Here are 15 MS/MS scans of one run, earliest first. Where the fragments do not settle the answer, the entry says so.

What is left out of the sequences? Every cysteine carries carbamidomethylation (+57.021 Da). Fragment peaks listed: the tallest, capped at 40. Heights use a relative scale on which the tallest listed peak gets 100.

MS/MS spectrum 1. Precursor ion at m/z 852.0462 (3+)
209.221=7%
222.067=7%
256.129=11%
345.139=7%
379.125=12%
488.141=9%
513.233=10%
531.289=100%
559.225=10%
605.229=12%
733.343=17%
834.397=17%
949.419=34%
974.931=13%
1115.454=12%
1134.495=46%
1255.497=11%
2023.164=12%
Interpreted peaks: 531.29 y5 | 733.34 y7 +SD | 834.40 y8 +T | 949.42 y9 +D | 1134.50 y11 +GQ | 605.23 b5 | 488.14 b4-H2O | 256.13 int. PAS | 345.14 int. SQE | 513.23 int. PASQE
Putative peptide: EESCVPASQETSLGQDTSDPASTR at M+2 (fairly high)
Mods: only the fixed ones
Measured neutral mass: 2553.117 Da (M+2 peak)

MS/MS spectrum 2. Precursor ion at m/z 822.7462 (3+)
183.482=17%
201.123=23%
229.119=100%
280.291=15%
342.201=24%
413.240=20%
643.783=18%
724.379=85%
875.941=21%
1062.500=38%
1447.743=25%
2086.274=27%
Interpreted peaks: 1447.74 y13 | 724.38 y13++ | 875.94 y16++ +ESS | 229.12 b2 +VE | 342.20 b3 +L | 413.24 b4 +A | 201.12 a2
Putative peptide: VELADSVESSPPSITHSPQNELK at M+2 (low)
Measured neutral mass: 2465.217 Da (M+2 peak)

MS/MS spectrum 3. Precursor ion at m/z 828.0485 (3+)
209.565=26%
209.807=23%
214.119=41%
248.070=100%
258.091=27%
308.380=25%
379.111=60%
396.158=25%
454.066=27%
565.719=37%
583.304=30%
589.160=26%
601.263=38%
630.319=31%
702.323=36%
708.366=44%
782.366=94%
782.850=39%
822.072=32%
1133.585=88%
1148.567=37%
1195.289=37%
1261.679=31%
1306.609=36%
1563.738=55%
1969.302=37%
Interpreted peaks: 1148.57 y10 | 1306.61 y12 +AS | 1563.74 y14 +PC | 782.37 y14++ | 248.07 b2 +SC | 379.11 b3 +M
Putative peptide: SCMIVNVNPCASTYDETLHAAK at M+1 (low)
Measured neutral mass: 2481.124 Da (M+1 peak)

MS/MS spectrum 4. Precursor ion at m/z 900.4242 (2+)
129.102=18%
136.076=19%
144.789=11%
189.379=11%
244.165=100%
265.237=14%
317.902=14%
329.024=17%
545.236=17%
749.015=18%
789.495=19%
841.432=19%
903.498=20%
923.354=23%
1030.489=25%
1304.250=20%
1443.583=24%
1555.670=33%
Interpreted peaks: 244.17 y2 +PK | 1555.67 b13 | 129.10 y1-H2O | 136.08 Imm-Y
Putative peptide: SRVNEFGESYEEQPK at M+1 (low)
Measured neutral mass: 1798.834 Da (M+1 peak)

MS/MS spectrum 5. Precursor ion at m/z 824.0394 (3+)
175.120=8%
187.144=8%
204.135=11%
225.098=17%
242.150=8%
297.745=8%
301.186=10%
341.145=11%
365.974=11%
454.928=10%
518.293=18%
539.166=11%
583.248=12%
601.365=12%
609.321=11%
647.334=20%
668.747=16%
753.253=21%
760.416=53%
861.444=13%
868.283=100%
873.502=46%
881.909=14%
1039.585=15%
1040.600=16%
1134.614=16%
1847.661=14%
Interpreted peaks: 204.14 y2 +GK | 518.29 y5 +SNL | 647.33 y6 +E | 760.42 y7 +L | 873.50 y8 +L | 1134.61 y10 +NF | 225.10 b2 +SH | 539.17 b4 +Y[Phospho]A | 753.25 b6 +DV | 868.28 b7 +D | 668.75 b11++ | 341.15 int. PEN | 583.25 int. PENQN
Putative peptide: SHY[Phospho]ADVDPENQNFLLESNLGK (high)
Mods: phosphorylation on Y3
Mass error: +4.6 ppm
Measured neutral mass: 2469.096 Da

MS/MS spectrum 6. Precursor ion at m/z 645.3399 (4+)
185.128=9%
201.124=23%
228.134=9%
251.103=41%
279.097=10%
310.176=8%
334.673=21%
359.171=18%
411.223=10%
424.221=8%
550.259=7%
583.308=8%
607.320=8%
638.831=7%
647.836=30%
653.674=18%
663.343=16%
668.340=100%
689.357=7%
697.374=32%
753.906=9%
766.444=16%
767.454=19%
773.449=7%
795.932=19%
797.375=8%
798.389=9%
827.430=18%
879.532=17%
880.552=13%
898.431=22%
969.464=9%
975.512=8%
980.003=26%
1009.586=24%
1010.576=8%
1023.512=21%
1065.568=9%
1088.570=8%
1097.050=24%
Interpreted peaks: 310.18 y2 +YK | 424.22 y3 +N | 668.34 y5 +PF | 334.67 y5++ | 797.38 y6 +E | 898.43 y7 +T | 969.46 y8 +A | 228.13 b3 +GAV | 607.32 b6 +LHE | 647.84 b12++ | 697.37 b13++ +V | 753.91 b14++ +L | 638.83 b12-H2O++ | 795.93 b15-NH3++ | 201.12 int. TV | 359.17 int. PFN
Putative peptide: GAVLHEKPMTVMVLTATEPFNYK at M+2 (high)
Mods: none
Measured neutral mass: 2577.330 Da (M+2 peak)

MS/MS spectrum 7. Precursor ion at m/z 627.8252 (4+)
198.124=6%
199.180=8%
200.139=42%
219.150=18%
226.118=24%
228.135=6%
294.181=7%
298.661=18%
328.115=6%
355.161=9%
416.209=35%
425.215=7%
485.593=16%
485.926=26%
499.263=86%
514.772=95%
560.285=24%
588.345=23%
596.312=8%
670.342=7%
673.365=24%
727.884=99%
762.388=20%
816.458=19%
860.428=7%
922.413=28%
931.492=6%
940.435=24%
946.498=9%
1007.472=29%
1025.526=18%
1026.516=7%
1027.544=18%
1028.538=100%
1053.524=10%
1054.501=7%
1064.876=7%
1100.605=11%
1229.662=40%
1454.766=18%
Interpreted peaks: 294.18 y2 +FK | 560.29 y4 +HE | 673.37 y5 +L | 1100.61 y9 | 1229.66 y10 +E | 1454.77 y12 +PQ | 727.88 y12++ | 485.59 y12+++ | 670.34 y17+++ | 499.26 b4 | 596.31 b5 +P | 298.66 b5++ | 940.44 b8 +PCS | 1053.52 b9 +I | 922.41 b8-H2O | 1025.53 a9 | 198.12 int. PQ-CO | 200.14 int. LN-CO | 226.12 int. PQ | 228.14 int. LN | 355.16 int. PQE | 485.93 y12+++ isotope
Putative peptide: IRDNPPCSIPQESLNILHEFK at M+1 (fairly high)
Mods: only the fixed ones
Measured neutral mass: 2507.272 Da (M+1 peak)

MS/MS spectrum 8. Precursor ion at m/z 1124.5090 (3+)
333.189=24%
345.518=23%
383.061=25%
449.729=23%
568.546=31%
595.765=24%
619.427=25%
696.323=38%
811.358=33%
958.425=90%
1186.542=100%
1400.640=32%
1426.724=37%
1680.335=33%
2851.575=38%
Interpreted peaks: 333.19 y3 +GTR | 696.32 y6 +SFE | 811.36 y7 +D | 958.43 y8 +F | 1186.54 y10 +EV | 1400.64 y12 +DV
Putative peptide: ASTLNASTLHPDSSSAGGGEEDVEVFDSFEGTR at M+2 (low)
Measured neutral mass: 3370.505 Da (M+2 peak)

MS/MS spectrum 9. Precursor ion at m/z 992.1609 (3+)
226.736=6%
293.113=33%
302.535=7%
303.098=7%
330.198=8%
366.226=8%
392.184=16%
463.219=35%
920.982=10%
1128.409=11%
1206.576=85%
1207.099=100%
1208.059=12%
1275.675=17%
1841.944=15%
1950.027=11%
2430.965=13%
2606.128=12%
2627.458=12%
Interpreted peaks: 920.98 y16++ | 1206.58 y21++ | 293.11 b2 +YE | 392.18 b3 +V | 463.22 b4 +A
Putative peptide: YEVAVPEDTEPEVEILQISAVDRDEK at M+1 (low)
Measured neutral mass: 2973.461 Da (M+1 peak)

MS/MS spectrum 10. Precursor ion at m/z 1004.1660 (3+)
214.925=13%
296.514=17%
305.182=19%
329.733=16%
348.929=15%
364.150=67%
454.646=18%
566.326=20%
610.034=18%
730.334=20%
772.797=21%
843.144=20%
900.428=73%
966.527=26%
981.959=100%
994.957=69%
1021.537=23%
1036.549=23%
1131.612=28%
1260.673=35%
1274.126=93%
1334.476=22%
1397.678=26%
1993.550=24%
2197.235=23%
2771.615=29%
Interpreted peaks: 305.18 y3 +TGK | 1260.67 y12 | 1274.13 y24++ | 364.15 b3 +EAY
Putative peptide: EAYVSCQNQGADLLSIHSAAELAYITGK at M+1 (low)
Measured neutral mass: 3009.476 Da (M+1 peak)

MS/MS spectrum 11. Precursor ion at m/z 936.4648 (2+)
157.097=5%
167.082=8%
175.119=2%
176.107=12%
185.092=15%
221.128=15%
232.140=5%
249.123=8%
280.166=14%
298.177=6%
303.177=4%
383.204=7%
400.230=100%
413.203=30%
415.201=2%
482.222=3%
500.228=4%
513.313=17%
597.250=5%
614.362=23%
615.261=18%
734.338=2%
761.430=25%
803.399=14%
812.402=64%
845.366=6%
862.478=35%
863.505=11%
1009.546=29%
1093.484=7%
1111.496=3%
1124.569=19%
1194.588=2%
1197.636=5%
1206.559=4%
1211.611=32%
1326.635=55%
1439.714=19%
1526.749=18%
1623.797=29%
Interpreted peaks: 175.12 y1 +R | 232.14 y2 +G | 303.18 y3 +A | 400.23 y4 +P | 513.31 y5 +L | 614.36 y6 +T | 761.43 y7 +F | 862.48 y8 +T | 1009.55 y9 +F | 1124.57 y10 +D | 1211.61 y11 +S | 1326.64 y12 +D | 1439.71 y13 +L | 1526.75 y14 +S | 1623.80 y15 +P | 812.40 y15++ | 249.12 b2 +FT | 1111.50 b10 | 383.20 y4-NH3 | 1194.59 y11-NH3 | 803.40 y15-H2O++ | 415.20 b4-H2O | 845.37 b8-H2O | 1093.48 b10-H2O | 221.13 a2 | 157.10 int. PS-CO | 167.08 int. PS-H2O | 185.09 int. PS | 280.17 int. PSL-H2O | 298.18 int. PSL | 413.20 int. PSLD | 615.26 int. PSLDSD
Putative peptide: FTPSLDSDFTFTLPAGR (high)
Mods: none
Mass error: +2.6 ppm
Measured neutral mass: 1870.915 Da

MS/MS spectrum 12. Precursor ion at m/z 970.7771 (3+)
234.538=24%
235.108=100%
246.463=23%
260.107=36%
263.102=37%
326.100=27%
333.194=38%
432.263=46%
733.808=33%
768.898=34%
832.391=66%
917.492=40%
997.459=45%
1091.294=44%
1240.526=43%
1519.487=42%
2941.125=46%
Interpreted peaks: 333.19 y2 +WK | 432.26 y3 +V | 1240.53 y9 | 263.10 b2 +DF | 235.11 a2
Putative peptide: DFMQLINHPNLNTMDEFCEQVWK at M+1 (low)
Measured neutral mass: 2909.309 Da (M+1 peak)

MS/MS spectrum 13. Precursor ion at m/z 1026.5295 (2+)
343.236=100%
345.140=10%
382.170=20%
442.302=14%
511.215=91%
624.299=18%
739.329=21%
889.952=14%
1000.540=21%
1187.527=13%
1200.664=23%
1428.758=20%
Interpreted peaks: 343.24 y3 +PVK | 442.30 y4 +V | 1000.54 y9 | 1200.66 y11 +SL | 1428.76 y13 +DL | 382.17 b4 | 511.22 b5 +E | 624.30 b6 +L | 739.33 b7 +D
Putative peptide: LD[Dehydrated]GNELDLSLSDLNEVPVK (very low) or LDGNE[Dehydrated]LDLSLSDLNEVPVK (very low)
Localization is not certain.
Measured neutral mass: 2051.044 Da

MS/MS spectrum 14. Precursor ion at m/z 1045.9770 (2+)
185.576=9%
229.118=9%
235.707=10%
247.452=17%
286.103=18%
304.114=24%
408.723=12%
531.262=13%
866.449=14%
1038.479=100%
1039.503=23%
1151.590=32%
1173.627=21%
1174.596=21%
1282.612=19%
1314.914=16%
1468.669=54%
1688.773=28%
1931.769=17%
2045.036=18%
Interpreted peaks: 866.45 y7 | 1038.48 y9 +GD | 1151.59 y10 +L | 1282.61 y11 +M | 1468.67 y13 +DA | 1688.77 y15 +GY | 304.11 b3 +SSE | 286.10 b3-H2O | 229.12 int. EV
Putative peptide: SSEVGYDAMLGDFVNMVEK (fairly high)
Mods: none
Mass error: +2.8 ppm
Measured neutral mass: 2089.939 Da

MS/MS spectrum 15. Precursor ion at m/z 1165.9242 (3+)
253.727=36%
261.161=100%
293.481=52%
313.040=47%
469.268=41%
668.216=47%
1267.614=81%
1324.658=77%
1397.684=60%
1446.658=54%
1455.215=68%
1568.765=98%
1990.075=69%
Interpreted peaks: 1397.68 y25++ | 1455.22 y26++ +N[Deamidated] | 1568.77 y29++ +GGL | 261.16 b2 +LF | 1446.66 y26-NH3++
Putative peptide: LFVGGLN[Deamidated]FNTDEQALEDHFSSFGPISEVVVVK (very low) or LFVGGLNFNTDEQALEDHFSSFGPISEVVVVK at M+1 (very low) or LFVGGLNFN[Deamidated]TDEQALEDHFSSFGPISEVVVVK (very low) or LFVGGLNFNTDEQ[Deamidated]ALEDHFSSFGPISEVVVVK (very low)
Measured neutral mass: 3494.751 Da

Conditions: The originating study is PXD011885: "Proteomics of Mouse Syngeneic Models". Organism: Mus musculus. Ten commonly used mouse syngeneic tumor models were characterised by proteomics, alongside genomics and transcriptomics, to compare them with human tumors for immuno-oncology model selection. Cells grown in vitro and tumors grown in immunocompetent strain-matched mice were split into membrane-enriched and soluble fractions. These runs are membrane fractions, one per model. Sample details: strain: CT26; tumor type: colorectal cancer; extract: membrane-enriched fraction. Digested with trypsin. Instrument and fragmentation method: Q Exactive, HCD.